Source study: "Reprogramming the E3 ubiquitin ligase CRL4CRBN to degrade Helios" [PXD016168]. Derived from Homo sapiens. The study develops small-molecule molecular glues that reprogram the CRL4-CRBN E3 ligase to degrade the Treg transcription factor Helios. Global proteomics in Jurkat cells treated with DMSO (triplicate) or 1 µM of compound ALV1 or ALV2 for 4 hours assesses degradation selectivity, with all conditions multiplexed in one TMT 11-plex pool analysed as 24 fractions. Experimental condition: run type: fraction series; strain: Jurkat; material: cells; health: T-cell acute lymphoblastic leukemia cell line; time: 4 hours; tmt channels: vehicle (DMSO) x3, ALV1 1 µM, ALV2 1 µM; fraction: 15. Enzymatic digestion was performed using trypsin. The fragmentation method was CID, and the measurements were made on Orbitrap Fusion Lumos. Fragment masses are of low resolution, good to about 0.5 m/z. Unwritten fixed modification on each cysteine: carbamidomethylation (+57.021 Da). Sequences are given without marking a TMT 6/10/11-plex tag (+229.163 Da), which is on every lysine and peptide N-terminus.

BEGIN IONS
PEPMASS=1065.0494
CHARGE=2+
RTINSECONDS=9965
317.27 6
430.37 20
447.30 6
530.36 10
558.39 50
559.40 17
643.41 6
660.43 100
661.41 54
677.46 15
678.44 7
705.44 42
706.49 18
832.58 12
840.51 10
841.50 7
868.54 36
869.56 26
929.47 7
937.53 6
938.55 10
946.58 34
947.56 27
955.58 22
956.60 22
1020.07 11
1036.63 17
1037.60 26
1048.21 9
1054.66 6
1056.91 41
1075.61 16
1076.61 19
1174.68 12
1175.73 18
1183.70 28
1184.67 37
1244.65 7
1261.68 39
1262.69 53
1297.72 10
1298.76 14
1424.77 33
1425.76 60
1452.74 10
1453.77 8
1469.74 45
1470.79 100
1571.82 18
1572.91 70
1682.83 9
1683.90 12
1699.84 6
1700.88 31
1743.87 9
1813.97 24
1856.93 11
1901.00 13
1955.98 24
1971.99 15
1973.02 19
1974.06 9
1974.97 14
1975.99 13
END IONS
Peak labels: 660.43 = y5 | 832.58 = y7 | 946.58 = y8 | 1075.61 = y9 | 1174.68 = y10 | 1261.68 = y11 | 1424.77 = y12 | 1571.82 = y13 | 1699.84 = y14 | 317.27 = b1 | 430.37 = b2 | 558.39 = b3 | 705.44 = b4 | 868.54 = b5 | 955.58 = b6 | 1054.66 = b7 | 1183.70 = b8 | 1297.72 = b9 | 1469.74 = b11 | 643.41 = y5-NH3 | 929.47 = y8-NH3 | 1244.65 = y11-NH3 | 1682.83 = y14-NH3 | 937.53 = b6-H2O | 938.55 = b6-NH3 | 1036.63 = b7-H2O | 1037.60 = b7-NH3 | 1452.74 = b11-NH3 | 530.36 = a3 | 677.46 = a4 | 840.51 = a5 | 1056.91 = p-NH3^2+ | 559.40 = b3 M+1 | 661.41 = y5 M+1 | 706.49 = b4 M+1 | 1453.77 = b11-NH3 M+1
Possible peptides:
* SLQFYSVENGDCLLVR - 0.99
Modifications: only the fixed ones; Molecular formula: C91[13C]4H150N23[15N]O29S; Calculated mass: 2128.0826 Da; Explained intensity: 54%; Bond coverage: 10 of 15; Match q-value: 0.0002; From protein: Tubulin-specific chaperone E (TBCE, Q15813); Protein's organism: Homo sapiens; Measured neutral mass: 2128.084 Da; Residues the ladder does not order: G10-D11, C12-R16